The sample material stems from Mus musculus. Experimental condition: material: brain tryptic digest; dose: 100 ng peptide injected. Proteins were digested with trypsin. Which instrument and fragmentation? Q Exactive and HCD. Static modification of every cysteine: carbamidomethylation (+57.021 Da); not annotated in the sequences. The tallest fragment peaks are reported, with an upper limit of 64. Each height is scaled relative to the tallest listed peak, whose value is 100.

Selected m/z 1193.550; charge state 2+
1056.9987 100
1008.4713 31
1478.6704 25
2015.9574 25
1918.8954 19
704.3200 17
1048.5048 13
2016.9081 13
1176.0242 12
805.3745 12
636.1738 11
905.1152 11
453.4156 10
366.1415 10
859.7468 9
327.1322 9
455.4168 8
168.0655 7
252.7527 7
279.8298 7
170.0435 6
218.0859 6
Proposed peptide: GDTPPPETITDTNLETPSDTER
Certainty: 90%
Monoisotopic mass: 2385.0820 Da | Intensity explained: 66% | Backbone bonds with an ion: 6 of 21 | Protein match: Capping protein inhibiting regulator of actin like (Cracdl, E9Q3M9) | Location: 658-679 | Taxon: Mus musculus | Observed mass: 2385.085 Da | Residues the ladder does not order: G1-T3, P6-I9, T10-E15, P17-R22
Fragment ions:
704.3200	y6
805.3745	y7
1008.4713	y18 2+
1048.5048	y19-NH3 2+
1056.9987	y19 2+
1478.6704	y13
1918.8954	y17
2015.9574	y18